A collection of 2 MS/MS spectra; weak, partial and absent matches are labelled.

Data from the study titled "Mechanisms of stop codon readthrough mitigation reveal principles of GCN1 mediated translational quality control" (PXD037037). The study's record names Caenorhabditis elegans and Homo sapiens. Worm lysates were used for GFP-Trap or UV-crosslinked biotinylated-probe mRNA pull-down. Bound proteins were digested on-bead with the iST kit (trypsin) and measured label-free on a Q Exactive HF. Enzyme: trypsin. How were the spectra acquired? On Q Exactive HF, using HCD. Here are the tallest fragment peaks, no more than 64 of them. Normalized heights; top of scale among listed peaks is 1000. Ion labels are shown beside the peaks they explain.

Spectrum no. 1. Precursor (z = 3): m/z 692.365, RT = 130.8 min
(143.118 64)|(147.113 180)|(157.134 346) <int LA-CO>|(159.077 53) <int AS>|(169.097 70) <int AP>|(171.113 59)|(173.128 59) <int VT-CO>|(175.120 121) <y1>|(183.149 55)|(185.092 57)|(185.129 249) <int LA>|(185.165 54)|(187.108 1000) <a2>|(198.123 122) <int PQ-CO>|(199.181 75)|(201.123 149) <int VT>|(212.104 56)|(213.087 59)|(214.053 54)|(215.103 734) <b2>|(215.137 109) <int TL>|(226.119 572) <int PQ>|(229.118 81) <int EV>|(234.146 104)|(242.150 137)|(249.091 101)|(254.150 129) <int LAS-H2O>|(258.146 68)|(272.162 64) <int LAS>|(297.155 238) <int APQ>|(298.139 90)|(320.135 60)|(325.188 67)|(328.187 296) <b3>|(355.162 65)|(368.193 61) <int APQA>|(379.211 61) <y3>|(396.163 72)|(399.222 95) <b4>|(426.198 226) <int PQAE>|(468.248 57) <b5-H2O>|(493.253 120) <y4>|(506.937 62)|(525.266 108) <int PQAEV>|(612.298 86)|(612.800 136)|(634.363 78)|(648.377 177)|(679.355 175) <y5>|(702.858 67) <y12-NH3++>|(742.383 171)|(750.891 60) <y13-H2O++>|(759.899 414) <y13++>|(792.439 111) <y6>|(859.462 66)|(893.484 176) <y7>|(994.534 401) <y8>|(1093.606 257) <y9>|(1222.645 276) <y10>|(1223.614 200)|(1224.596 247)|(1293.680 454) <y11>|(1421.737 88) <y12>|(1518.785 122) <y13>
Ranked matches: {"DVLASAPQAEVTTLK[Carboxymethyl]NGFR": "75%"}

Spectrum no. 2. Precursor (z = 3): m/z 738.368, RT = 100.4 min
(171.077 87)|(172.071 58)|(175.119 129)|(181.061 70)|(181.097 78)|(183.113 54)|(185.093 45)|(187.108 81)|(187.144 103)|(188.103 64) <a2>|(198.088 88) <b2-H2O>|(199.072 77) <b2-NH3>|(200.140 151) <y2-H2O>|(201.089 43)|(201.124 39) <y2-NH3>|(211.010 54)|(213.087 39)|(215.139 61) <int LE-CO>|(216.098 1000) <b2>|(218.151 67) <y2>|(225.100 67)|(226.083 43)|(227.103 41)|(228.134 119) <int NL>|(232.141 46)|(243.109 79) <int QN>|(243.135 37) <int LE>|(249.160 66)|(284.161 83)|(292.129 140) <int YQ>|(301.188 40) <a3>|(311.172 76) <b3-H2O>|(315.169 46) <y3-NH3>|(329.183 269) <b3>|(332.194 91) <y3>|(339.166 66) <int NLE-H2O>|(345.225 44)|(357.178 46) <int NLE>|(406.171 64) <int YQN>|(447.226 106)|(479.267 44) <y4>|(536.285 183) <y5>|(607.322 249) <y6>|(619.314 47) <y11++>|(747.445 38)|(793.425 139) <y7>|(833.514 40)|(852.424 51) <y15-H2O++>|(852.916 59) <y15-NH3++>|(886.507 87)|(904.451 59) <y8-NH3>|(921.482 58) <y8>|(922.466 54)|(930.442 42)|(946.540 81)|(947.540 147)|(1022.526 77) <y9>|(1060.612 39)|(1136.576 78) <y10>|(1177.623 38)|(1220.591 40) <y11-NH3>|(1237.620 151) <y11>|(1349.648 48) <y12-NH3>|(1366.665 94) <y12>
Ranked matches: {"TNLYQNLETNTQK[Carboxymethyl]AGFNAK": "75%"}